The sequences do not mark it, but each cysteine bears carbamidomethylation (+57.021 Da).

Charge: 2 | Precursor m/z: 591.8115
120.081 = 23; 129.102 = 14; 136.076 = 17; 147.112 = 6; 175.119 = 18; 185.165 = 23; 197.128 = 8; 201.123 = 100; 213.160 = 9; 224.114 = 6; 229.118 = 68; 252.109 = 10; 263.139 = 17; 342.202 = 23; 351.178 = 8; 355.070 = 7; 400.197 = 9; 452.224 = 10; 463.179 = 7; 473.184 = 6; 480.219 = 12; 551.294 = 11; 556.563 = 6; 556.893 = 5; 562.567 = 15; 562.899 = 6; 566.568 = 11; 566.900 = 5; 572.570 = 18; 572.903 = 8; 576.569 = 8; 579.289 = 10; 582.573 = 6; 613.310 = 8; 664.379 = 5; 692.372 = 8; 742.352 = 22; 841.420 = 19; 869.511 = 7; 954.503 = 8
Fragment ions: 263.139 y2 +PF, 400.197 y3 +H, 613.310 y5 +VN, 742.352 y6 +E, 841.420 y7 +V, 954.503 y8 +L, 229.118 b2 +DI, 342.202 b3 +L, 201.123 a2, 185.165 internal LV-CO, 213.160 internal LV, 224.114 internal NH-CO, 252.109 internal NH, 351.178 internal VNH, 480.219 internal EVNH, 120.081 immonium F
Match: DILVEVNHPF [99%]
Modified residues: none
Elemental formula: C55H83N13O16
Share of listed intensity explained: 62%
Bonds covered: 6 of 9
Precursor neutral mass: 1181.608 Da

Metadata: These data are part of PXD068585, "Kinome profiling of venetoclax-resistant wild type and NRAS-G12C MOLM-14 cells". Origin (species): Homo sapiens. Conditions of this sample: strain: MOLM-14; material: cells; genotype: NRAS G12C; extract: multiplexed kinase inhibitor bead enrichment. The sample was digested using trypsin. For these measurements the instrument was Q Exactive HF and fragmentation was done by HCD.